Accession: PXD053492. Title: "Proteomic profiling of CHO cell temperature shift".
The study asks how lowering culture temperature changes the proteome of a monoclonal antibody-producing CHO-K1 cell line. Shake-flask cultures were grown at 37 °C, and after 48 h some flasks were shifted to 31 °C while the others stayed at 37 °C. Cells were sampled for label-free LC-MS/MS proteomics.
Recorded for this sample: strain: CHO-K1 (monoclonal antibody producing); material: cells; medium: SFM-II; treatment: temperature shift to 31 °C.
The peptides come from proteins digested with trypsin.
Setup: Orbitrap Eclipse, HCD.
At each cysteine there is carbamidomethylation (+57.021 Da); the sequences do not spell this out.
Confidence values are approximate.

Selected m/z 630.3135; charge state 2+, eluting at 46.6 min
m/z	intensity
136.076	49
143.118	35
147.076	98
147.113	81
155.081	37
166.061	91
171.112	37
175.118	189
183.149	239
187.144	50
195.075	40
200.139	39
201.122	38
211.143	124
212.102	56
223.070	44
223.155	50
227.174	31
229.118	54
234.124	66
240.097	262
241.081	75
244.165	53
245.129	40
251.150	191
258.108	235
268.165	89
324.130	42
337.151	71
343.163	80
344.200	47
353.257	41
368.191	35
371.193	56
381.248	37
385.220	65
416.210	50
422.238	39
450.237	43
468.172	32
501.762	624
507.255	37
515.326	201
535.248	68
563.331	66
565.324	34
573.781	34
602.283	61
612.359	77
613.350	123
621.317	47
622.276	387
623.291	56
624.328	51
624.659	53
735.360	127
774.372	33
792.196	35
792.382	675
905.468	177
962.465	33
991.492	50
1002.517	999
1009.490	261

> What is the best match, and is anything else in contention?
  EQPLGLSSSGER, confident

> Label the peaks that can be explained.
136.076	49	?
143.118	35	internal-LG-CO
147.076	98	?
147.113	81	?
155.081	37	?
166.061	91	?
171.112	37	internal-LG
175.118	189	y1+
183.149	239	internal-PL-CO
187.144	50	?
195.075	40	?
200.139	39	?
201.122	38	internal-LS
211.143	124	internal-PL
212.102	56	?
223.070	44	?
223.155	50	?
227.174	31	?
229.118	54	?
234.124	66	?
240.097	262	b2-H2O+
241.081	75	b2-NH3+
244.165	53	?
245.129	40	?
251.150	191	?
258.108	235	b2+
268.165	89	internal-PLG
324.130	42	?
337.151	71	b3-H2O+
343.163	80	?
344.200	47	?
353.257	41	?
368.191	35	?
371.193	56	?
381.248	37	internal-PLGL
385.220	65	?
416.210	50	?
422.238	39	?
450.237	43	b4-H2O+
468.172	32	?
501.762	624	y10++
507.255	37	b5-H2O+
515.326	201	?
535.248	68	y5+
563.331	66	?
565.324	34	?
573.781	34	?
602.283	61	?
612.359	77	?
613.350	123	?
621.317	47	?
622.276	387	y6+
623.291	56	?
624.328	51	?
624.659	53	?
735.360	127	y7+
774.372	33	y8-H2O+
792.196	35	?
792.382	675	y8+
905.468	177	y9+
962.465	33	?
991.492	50	?
1002.517	999	y10+
1009.490	261	?

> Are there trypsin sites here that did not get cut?
No, none.

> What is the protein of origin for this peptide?
RNA polymerase II subunit A C-terminal domain phosphatase (A0A8C2MS52), residues 886 to 897; the same sequence is also encoded elsewhere (other genes: 2).

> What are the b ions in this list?
b2.

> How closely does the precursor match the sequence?
From the calculated m/z, 630.3149, an error of -2.3 ppm follows.